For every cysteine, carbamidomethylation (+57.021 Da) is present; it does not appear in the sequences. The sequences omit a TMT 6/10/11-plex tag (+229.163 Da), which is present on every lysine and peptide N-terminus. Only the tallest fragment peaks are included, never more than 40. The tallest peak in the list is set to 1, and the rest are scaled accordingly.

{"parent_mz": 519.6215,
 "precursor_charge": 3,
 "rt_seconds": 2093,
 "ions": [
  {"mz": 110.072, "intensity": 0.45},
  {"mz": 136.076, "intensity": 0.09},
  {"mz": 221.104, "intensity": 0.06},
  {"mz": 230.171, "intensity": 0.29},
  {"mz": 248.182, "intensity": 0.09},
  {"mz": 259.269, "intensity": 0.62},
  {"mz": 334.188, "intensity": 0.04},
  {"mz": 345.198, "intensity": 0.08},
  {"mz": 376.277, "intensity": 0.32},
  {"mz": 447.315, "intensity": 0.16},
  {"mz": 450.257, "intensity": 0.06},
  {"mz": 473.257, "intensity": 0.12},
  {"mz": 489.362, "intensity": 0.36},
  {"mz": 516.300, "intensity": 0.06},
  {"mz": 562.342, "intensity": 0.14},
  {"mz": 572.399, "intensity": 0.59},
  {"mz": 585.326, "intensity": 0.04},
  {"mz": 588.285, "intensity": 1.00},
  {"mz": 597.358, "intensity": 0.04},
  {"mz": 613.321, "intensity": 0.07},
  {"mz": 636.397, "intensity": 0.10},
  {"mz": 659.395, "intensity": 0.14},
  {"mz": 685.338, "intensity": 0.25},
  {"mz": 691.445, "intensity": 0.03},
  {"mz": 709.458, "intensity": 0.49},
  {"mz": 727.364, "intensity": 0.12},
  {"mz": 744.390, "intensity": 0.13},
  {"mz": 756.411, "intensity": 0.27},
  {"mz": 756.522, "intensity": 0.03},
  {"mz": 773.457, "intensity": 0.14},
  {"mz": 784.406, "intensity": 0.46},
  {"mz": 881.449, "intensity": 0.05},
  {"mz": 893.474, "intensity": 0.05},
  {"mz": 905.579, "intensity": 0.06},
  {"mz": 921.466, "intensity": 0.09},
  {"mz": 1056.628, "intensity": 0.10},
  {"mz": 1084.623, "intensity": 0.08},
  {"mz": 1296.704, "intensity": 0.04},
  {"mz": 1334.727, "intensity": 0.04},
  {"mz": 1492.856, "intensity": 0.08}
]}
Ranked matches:
1) DQDPVHM(ox)LK (0.99)
Chemical formula: C62[13C]8H115N15[15N]2O20S
Precursor mass error: -0.5 ppm
Matched intensity: 69%
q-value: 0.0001
Fragment assignments:
m/z 588.285: b3
m/z 572.399: y3-CH4SO
m/z 709.458: y4-CH4SO
m/z 784.406: b5
m/z 110.072: Imm-H
m/z 489.362: y2
m/z 376.277: y1
m/z 230.171: tag ion
m/z 756.411: a5
m/z 685.338: b4
m/z 773.457: y4
m/z 473.257: b2
m/z 636.397: y3
m/z 921.466: b6
m/z 345.198: b1
m/z 905.579: y6-CH4SO
m/z 893.474: a6
m/z 334.188: PVH internal

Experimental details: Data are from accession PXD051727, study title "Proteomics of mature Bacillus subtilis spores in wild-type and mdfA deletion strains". The sample comes from Bacillus subtilis PY79. Experimental condition: strain: PY79; material: mature spores; extract: high pH reversed-phase peptide fraction; fraction: 3. Digestion was done with trypsin. MS used: Orbitrap Fusion.